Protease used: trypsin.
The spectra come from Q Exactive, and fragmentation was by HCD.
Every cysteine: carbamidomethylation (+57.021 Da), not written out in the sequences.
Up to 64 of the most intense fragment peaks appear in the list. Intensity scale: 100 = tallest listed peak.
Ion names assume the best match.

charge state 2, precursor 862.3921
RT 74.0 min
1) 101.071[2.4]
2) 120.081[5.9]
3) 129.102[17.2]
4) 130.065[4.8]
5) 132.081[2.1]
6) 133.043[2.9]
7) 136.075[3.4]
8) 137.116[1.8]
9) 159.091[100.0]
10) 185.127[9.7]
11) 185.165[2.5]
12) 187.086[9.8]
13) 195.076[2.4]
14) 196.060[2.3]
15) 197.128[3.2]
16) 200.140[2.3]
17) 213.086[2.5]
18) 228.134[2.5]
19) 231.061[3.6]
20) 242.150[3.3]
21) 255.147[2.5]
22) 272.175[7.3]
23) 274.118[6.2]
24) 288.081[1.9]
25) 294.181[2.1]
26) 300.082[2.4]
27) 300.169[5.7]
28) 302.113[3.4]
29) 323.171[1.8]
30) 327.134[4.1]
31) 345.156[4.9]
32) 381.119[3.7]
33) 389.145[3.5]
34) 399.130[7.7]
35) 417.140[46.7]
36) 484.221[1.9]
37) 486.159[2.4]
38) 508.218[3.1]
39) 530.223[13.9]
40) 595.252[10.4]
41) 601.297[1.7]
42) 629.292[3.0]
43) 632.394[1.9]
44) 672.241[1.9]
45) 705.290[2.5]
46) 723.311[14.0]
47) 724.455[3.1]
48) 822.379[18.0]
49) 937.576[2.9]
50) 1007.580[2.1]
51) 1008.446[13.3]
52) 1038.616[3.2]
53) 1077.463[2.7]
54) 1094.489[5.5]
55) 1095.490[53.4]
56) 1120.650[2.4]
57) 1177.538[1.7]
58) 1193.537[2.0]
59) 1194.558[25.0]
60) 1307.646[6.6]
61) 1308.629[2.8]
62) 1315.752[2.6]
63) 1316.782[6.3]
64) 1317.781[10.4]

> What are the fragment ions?
* 185.13 = y1 +R[Label:13C(6)15N(4)]
* 345.16 = y2 +C
* 508.22 = y3 +Y
* 595.25 = y4 +S
* 723.31 = y5 +Q
* 822.38 = y6 +V
* 1095.49 = y8 +SW
* 1194.56 = y9 +V
* 1307.65 = y10 +L
* 231.06 = b2 +DD
* 417.14 = b3 +W
* 530.22 = b4 +L
* 629.29 = b5 +V
* 1177.54 = y9-NH3
* 399.13 = b3-H2O
* 389.15 = a3
* 601.30 = a5
* 200.14 = int(VQ-CO)
* 228.13 = int(VQ)
* 272.18 = int(WL-CO)
* 274.12 = int(SW)
* 300.17 = int(WL)
* 302.11 = int(DW)
* 101.07 = immonium Q
* 133.04 = immonium C(cam)
* 136.08 = immonium Y
* 159.09 = immonium W

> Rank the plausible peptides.
DDWLVSWVQSYCR[Label:13C(6)15N(4)]
How sure: almost certain